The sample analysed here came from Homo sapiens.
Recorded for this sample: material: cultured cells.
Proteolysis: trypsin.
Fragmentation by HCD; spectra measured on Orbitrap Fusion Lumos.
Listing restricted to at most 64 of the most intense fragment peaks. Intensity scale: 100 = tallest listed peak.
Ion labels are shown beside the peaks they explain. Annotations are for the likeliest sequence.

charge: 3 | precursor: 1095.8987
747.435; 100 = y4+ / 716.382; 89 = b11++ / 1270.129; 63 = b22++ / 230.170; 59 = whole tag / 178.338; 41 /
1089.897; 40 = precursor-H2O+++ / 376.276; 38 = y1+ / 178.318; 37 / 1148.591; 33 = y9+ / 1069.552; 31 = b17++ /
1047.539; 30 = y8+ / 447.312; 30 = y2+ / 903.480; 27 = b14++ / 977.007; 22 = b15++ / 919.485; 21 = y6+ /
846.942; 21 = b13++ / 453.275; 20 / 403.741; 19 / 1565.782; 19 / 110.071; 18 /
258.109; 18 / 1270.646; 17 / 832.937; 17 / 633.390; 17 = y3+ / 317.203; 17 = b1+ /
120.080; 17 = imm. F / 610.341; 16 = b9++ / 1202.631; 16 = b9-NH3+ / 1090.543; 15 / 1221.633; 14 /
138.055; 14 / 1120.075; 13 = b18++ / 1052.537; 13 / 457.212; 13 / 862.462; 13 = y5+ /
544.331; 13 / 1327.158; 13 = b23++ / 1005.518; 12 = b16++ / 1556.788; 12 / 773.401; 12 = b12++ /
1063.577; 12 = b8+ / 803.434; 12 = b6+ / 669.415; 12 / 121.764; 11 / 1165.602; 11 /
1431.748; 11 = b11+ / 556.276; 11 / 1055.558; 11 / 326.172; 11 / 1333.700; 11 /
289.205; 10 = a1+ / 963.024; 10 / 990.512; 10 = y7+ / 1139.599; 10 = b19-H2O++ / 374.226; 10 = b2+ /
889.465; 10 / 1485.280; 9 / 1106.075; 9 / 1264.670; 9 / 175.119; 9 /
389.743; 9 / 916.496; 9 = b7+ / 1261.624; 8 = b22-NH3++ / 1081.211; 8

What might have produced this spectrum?
[+229.1629]-SGPFGQLFRPDNFIFGQTGAGN[+0.9840]NWAK[+229.1629] (high)